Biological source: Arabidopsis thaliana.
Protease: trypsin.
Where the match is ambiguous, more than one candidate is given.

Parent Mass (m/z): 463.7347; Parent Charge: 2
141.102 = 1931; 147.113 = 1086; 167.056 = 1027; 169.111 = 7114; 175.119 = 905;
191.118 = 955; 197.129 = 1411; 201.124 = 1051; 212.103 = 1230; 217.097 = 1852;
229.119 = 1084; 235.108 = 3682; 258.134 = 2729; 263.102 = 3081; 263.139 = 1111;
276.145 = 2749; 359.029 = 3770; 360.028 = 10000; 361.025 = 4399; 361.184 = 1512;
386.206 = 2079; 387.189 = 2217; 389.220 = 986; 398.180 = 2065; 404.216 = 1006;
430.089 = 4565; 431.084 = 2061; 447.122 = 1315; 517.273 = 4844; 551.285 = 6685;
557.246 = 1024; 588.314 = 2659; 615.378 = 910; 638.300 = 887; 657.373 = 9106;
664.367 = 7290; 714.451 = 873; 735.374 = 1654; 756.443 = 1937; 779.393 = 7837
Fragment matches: 147.113 -> y1, 404.216 -> y3, 551.285 -> y4, 276.145 -> y4^2, 664.367 -> y5, 779.393 -> y6, 263.102 -> b2, 386.206 -> y3-H2O, 387.189 -> y3-NH3, 235.108 -> a2, 389.220 -> internal-IFQ
Candidate sequences: {"FDIFQEK": "almost certain, 99%"}
PTMs: none
Formula: C44H63N9O13
Calculated mass: 925.4545 Da
Explained intensity: 34%
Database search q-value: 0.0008
Precursor neutral mass: 925.455 Da
Order not shown by the fragments: Q5-E6